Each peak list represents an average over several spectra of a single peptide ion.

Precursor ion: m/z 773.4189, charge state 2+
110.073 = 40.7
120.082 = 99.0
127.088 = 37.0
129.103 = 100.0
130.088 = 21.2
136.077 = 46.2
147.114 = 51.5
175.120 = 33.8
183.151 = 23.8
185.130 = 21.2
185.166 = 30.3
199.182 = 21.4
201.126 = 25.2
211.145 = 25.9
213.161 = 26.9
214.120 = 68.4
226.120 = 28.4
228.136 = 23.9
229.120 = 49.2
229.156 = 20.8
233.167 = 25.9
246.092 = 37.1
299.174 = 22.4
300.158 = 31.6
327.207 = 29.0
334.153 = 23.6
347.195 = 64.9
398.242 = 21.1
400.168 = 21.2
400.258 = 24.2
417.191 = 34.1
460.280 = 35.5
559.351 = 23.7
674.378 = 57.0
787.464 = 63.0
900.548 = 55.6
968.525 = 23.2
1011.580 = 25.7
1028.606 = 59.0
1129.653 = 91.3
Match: MNK[Carbamyl]TQLIDVIAEK (0.98)
Modifications: carbamylation on K3
Formula: C66H116N18O22S
Calculated monoisotopic mass: 1544.8232 Da
Source protein: DNA-binding protein HU-alpha (hupA, P0ACF0)
Position in protein: 1-13
Protein's organism: Escherichia coli
Residues whose order the peaks leave open: M1-N2, A11-E12
Peak annotations: 129.103 [y1-H2O], 130.088 [y1-NH3], 147.114 [y1], 185.130 [int. IA], 185.166 [int. VI-CO], 201.126 [int. ID-CO], 213.161 [int. VI], 229.120 [int. ID], 246.092 [b2], 347.195 [y3], 400.168 [b3-NH3], 417.191 [b3], 460.280 [y4], 559.351 [y5], 674.378 [y6], 787.464 [y7], 900.548 [y8], 1011.580 [y9-NH3], 1028.606 [y9], 1129.653 [y10]

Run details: Sample: Escherichia coli. The technique used to fragment the peptides was HCD.